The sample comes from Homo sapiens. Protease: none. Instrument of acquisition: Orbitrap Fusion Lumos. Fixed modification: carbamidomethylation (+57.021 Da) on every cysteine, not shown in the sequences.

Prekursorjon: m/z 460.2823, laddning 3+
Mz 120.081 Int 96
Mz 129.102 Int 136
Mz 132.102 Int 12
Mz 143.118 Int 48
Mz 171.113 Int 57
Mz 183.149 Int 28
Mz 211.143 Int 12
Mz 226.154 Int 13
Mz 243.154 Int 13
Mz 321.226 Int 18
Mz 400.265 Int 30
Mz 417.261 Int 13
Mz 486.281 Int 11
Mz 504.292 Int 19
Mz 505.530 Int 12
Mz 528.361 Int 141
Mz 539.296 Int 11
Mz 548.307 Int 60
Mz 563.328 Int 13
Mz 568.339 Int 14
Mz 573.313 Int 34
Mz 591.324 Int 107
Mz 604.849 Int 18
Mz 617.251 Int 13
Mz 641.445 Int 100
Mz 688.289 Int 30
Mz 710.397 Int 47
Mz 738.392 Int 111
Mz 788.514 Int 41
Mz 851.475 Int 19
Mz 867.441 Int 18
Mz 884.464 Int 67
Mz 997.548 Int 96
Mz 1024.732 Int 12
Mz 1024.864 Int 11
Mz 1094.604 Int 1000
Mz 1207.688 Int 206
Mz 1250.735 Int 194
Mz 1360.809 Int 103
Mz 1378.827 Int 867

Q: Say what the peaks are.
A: 400.265 is y3 +RPK; 528.361 is y4 +K; 641.445 is y5 +L; 321.226 is y5 2+; 788.514 is y6 +F; 417.261 is b3 +RLF; 504.292 is b4 +S; 591.324 is b5 +S; 738.392 is b6 +F; 851.475 is b7 +L; 568.339 is b9 2+ +KR; 129.102 is y1-H2O; 226.154 is y2-H2O; 486.281 is b4-H2O; 573.313 is b5-H2O; 563.328 is a5; 710.397 is a6; 1378.827 is precursor; 120.081 is Imm-F

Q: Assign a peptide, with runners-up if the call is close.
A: RLFSSFLKRPK
Chance of being right: 99%

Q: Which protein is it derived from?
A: Protein 4.1 (EPB41, P11171), residues 81 to 91.

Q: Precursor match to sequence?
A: A theoretical m/z of 460.2821 puts the error at +0.4 ppm.